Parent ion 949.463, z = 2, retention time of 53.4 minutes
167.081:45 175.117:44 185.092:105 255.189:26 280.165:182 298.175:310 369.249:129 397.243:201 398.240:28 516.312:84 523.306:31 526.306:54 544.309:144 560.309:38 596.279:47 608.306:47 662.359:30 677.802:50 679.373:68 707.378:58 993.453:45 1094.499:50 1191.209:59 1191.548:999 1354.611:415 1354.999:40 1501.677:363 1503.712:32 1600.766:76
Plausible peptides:
  PSLVFYPTGEFYQGHR | 0.99
Modifications: none; Formula: C90H124N22O24; Monoisotopic mass: 1896.9159 Da; Backbone bonds with an ion: 8 of 15; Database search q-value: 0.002; Source protein: DnaJ homolog subfamily C member 10 (dnj-27, Q9XWE1); Observed mass: 1896.911 Da; Cleavage: one end was not made by the enzyme
Fragment ions: b(2)-H2O = 167.081, y(1) = 175.117, b(2) = 185.092, b(3)-H2O = 280.165, b(3) = 298.175, a(4) = 369.249, b(4) = 397.243, a(5) = 516.312, b(5)-H2O = 526.306, b(5) = 544.309, y(10)++ = 596.279, y(11)++ = 677.802, b(6) = 707.378, y(8) = 993.453, y(9) = 1094.499, y(10) = 1191.548, y(11) = 1354.611, y(12) = 1501.677, y(13) = 1600.766

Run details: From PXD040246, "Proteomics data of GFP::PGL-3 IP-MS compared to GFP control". Sample from Caenorhabditis elegans. Recorded for this sample: material: embryos; treatment: heat stress (26 °C); extract: GFP-Trap immunoprecipitation. Protease: trypsin. For these measurements the instrument was Orbitrap Exploris 480 and fragmentation was done by HCD.